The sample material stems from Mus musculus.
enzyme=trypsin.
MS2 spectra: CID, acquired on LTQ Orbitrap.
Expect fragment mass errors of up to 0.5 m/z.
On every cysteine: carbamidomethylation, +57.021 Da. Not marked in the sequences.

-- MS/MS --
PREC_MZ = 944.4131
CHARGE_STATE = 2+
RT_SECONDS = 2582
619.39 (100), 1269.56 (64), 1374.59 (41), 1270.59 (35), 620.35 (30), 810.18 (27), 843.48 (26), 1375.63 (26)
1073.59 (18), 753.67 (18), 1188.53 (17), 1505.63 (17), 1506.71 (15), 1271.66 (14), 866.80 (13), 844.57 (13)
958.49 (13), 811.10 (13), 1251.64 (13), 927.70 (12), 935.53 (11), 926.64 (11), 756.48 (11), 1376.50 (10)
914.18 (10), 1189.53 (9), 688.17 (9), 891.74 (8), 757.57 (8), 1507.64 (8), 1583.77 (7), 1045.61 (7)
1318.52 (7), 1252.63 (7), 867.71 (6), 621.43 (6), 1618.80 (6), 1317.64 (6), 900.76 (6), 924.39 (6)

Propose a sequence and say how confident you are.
{"GVIIMGEDDDSHPSEMR": "confident, 99%"}

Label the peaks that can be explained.
mz,ion
619.39,y(5)
620.35,y(5) M+1
688.17,y(12)^2+
753.67,y(13)^2+
756.48,y(6)
810.18,y(14)^2+
843.48,y(7)
844.57,y(7) M+1
935.53,prec-H2O^2+
958.49,y(8)
1045.61,b(10)
1073.59,y(9)
1188.53,y(10)
1189.53,y(10) M+1
1251.64,b(12)-H2O
1269.56,b(12)
1270.59,b(12) M+1
1317.64,y(11)
1374.59,y(12)
1375.63,y(12) M+1
1505.63,y(13)
1506.71,y(13) M+1
1618.80,y(14)